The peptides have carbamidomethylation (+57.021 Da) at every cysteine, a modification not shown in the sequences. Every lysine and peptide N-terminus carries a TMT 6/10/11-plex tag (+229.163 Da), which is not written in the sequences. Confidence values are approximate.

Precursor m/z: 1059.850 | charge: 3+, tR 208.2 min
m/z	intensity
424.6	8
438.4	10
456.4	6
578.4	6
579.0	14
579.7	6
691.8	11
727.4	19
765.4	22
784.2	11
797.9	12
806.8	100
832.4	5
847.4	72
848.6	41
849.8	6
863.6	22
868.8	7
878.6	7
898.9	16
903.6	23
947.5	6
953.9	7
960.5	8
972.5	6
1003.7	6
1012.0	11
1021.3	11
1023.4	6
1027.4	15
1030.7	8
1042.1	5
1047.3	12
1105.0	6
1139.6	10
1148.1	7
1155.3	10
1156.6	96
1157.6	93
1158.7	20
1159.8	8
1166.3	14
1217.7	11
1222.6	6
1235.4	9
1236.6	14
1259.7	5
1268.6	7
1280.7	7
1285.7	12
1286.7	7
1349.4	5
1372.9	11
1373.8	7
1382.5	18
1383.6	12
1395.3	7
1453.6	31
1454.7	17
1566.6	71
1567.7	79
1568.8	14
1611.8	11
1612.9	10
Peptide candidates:
  GS[Phospho]GS[Phospho]VDETLFALPAASEPVIPSSAEK | 0.75
  GSGS[Phospho]VDET[Phospho]LFALPAASEPVIPSSAEK | 0.10
  GS[Phospho]GSVDET[Phospho]LFALPAASEPVIPSSAEK | 0.05
Labelled peaks (first sequence): 847.4 = y6, 960.5 = y7 +I, 1156.6 = y9 +PV, 579.0 = y9++, 1285.7 = y10 +E, 1372.9 = y11 +S, 1611.8 = y14 +PAA, 806.8 = y14++, 898.9 = y16++ +AL, 972.5 = y17++ +F, 1021.3 = b7, 1235.4 = b9 +TL, 1382.5 = b10 +F, 691.8 = b10++, 1453.6 = b11 +A, 727.4 = b11++, 1566.6 = b12 +L, 832.4 = b13++ +P, 903.6 = b15++ +AA, 1166.3 = b20++, 1139.6 = y9-NH3, 1268.6 = y10-NH3, 797.9 = y14-NH3++ or y14-H2O++, 1027.4 = parent-H3PO4+++, 848.6 = y6 iso1, 1286.7 = y10 iso1, 1373.8 = y11 iso1, 1383.6 = b10 iso1, 1454.7 = b11 iso1, 1567.7 = b12 iso1, 1612.9 = y14 iso1

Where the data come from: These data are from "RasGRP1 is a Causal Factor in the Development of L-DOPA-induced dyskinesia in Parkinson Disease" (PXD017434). Derived from Mus musculus. Experimental condition: material: striatum; treatment: L-DOPA; extract: phosphopeptide enrichment (Fe-NTA). Enzyme used for proteolysis: trypsin. Acquisition details: instrument Orbitrap Fusion, fragmentation CID. Low-resolution MS/MS; allow 0.5 m/z on fragment masses.